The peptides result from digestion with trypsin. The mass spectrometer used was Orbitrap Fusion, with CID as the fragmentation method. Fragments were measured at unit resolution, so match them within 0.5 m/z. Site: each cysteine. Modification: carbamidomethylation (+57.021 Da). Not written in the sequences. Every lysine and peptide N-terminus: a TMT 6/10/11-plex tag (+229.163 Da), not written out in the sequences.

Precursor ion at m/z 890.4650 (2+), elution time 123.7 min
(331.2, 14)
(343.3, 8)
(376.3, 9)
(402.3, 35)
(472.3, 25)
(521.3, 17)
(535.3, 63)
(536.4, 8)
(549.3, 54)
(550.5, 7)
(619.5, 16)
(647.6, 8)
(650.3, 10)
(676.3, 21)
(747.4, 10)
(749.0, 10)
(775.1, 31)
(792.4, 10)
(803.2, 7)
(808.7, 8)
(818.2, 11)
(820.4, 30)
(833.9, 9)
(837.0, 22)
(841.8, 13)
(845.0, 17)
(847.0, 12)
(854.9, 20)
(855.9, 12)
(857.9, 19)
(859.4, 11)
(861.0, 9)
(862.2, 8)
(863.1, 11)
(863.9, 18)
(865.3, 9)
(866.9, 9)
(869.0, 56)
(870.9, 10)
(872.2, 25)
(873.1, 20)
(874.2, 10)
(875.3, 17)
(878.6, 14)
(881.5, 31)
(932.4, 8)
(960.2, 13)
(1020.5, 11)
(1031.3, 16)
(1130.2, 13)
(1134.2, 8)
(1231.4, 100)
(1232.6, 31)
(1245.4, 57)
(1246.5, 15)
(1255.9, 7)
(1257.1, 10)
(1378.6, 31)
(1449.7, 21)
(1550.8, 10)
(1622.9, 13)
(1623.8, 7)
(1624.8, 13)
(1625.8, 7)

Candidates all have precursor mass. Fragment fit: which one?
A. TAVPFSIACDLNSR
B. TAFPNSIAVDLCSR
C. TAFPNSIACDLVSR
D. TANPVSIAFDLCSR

TAFPNSIAVDLCSR, labeled B.

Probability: 0.99
Identified fragments: 331.2: b1, 402.3: b2, 521.3: a3, 535.3: y4, 536.4: y4 13C, 549.3: b3, 550.5: b3 13C, 650.3: y5, 803.2: y7-NH3, 820.4: y7, 881.5: prec-H2O^2, 1020.5: y9, 1231.4: y11, 1232.6: y11 13C, 1378.6: y12, 1449.7: y13